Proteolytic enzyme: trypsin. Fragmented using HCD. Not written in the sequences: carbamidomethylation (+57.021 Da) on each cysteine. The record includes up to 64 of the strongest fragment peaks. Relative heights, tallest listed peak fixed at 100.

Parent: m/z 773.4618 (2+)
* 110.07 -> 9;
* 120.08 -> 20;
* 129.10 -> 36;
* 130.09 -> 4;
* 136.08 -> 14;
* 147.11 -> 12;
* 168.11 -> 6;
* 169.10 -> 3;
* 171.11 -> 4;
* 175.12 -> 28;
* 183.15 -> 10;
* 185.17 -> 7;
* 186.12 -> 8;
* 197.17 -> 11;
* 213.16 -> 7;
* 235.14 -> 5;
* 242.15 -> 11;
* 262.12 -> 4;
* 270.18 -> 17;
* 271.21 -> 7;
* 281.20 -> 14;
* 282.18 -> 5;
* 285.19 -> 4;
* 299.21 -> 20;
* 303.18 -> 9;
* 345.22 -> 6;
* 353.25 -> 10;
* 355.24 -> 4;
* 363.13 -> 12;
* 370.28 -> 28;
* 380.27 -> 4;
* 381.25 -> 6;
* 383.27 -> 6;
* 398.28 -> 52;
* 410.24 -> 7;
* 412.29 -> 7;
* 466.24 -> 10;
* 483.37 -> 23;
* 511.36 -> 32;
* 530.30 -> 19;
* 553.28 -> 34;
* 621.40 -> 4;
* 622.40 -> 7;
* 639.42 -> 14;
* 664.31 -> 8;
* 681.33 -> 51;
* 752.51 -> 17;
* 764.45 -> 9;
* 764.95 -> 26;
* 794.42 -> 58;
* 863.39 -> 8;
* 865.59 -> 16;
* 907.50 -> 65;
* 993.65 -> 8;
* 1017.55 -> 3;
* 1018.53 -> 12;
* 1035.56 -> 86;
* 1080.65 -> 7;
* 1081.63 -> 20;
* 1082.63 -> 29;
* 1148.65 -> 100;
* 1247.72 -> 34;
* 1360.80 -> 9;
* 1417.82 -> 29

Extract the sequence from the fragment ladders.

For the precursor at m/z 773.4618 in charge state 2+, the neutral mass is 1544.909 Da.

Stepping through the y ions from the C-terminus, beginning from water plus a proton (19.018):
y1 175.12: +156.10 = R
y2 303.18: +128.06 = Q
y3 466.24: +163.06 = Y
y4 553.28: +87.04 = S
y5 681.33: +128.05 = Q
y6 794.42: +113.09 = L/I
y7 907.50: +113.08 = L/I
y8 1035.56: +128.06 = Q
y9 1148.65: +113.09 = L/I
y10 1247.72: +99.07 = V
y11 1360.80: +113.08 = L/I
y12 1417.82: +57.02 = G
Taking the last y ion from MH+ leaves 128.10 = K

b series, N-terminal residue first, counted from a proton (1.007):
b2 186.12: +185.11 = perhaps G + K (order unknown)
b3 299.21: +113.09 = L/I
b4 398.28: +99.07 = V
b5 511.36: +113.08 = L/I
b6 639.42: +128.06 = Q
b7 752.51: +113.09 = L/I
b8 865.59: +113.08 = L/I
b9 993.65: +128.06 = Q

The peptide matched here is KGLVLQLIQSYQR; its mass is calculated as 1544.904 Da. The masses do not tell L from I, so that choice is not read from the ladders.

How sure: 99%
Peak annotations: y1 = 175.12; y2 = 303.18; y3 = 466.24; y4 = 553.28; y5 = 681.33; y6 = 794.42; y7 = 907.50; y8 = 1035.56; y9 = 1148.65; y10 = 1247.72; y11 = 1360.80; y12 = 1417.82; b2 = 186.12; b3 = 299.21; b4 = 398.28; b5 = 511.36; b6 = 639.42; b7 = 752.51; b8 = 865.59; b9 = 993.65; y5-17 = 664.31; y8-18 = 1017.55; y8-17 = 1018.53; b2-18 = 168.11; b2-17 = 169.10; b3-18 = 281.20; b3-17 = 282.18; b4-18 = 380.27; b4-17 = 381.25; b6-17 = 622.40; a3 = 271.21; a4 = 370.28; a5 = 483.37; prec-18^2 = 764.45; prec-17^2 = 764.95; int GL = 171.11; int LV-28 = 185.17; int LV = 213.16; int LQ = 242.15; int GLV = 270.18; int LQL = 355.24; int GLVL = 383.27; imm. Y = 136.08